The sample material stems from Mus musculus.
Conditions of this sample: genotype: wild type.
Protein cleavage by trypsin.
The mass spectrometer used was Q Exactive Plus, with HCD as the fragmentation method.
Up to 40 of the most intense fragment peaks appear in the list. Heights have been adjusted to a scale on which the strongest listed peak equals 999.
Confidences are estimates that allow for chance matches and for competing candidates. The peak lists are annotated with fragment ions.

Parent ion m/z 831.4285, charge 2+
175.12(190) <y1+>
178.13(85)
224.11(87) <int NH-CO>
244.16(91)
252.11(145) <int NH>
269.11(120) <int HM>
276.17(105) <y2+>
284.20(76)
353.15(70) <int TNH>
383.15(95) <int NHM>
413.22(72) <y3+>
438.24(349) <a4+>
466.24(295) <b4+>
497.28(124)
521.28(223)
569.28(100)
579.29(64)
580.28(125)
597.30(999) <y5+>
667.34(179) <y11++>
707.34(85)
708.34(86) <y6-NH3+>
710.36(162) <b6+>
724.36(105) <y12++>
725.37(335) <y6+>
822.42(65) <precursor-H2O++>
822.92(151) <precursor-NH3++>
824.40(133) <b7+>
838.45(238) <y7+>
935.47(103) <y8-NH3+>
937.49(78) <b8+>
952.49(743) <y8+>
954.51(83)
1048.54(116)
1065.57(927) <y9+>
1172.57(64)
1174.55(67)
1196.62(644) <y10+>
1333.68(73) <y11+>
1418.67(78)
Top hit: LTNHMINLQPSHTR
Reliability: confident, 99%
Alternatives: none found
Modified residues: none
Error: -2.6 ppm
Matched intensity: 83%
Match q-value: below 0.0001
Observed mass: 1660.842 Da
Stretches of unproven order: L1-T2, P10-S11